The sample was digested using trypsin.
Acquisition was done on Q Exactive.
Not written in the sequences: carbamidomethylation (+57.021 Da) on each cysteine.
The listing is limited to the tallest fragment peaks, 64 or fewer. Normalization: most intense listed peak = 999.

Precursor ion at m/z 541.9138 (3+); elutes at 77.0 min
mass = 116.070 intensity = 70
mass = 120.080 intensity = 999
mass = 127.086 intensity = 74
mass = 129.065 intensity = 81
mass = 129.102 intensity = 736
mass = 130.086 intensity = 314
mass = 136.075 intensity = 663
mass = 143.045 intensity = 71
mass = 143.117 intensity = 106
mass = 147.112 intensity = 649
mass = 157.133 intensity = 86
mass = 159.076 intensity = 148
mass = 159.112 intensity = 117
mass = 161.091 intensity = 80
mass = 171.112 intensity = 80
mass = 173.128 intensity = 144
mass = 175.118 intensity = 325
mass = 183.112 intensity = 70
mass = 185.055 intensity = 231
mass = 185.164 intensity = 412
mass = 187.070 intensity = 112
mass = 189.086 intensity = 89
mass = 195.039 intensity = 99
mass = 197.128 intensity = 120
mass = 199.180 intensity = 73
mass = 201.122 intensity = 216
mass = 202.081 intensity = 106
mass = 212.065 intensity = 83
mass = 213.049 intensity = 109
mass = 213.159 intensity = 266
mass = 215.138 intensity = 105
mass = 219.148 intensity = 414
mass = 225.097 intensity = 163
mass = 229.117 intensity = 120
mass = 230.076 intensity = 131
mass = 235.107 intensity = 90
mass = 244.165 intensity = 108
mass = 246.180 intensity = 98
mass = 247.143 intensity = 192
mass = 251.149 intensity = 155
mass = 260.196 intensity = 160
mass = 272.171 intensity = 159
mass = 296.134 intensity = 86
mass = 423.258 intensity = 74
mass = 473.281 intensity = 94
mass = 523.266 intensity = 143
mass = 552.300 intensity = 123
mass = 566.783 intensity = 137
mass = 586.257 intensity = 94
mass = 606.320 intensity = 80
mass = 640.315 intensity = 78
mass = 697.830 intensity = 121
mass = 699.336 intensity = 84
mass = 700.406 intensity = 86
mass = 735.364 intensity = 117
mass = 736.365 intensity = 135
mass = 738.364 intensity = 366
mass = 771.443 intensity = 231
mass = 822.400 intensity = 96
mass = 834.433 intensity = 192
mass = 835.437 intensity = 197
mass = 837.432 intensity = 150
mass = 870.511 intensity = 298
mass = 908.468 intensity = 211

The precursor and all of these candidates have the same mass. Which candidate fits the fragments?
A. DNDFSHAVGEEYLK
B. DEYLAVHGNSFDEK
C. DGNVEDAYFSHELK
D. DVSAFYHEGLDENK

Select A (DNDFSHAVGEEYLK). Ion types: b and y; matched: 12 for A, 1 for B, 2 for C and 1 for D.

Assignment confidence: 0.99
Ion assignments:
120.080,imm F
129.102,y1-H2O
136.075,imm Y
147.112,y1
738.364,y6
130.086,y1-NH3
908.468,y8
260.196,y2
837.432,y7
523.266,y9²⁺
566.783,y10²⁺
230.076,b2
552.300,y4
697.830,y12²⁺
213.049,b2-NH3
202.081,a2
296.134,SHA internal
212.065,b2-H2O
640.315,y11²⁺
423.258,y3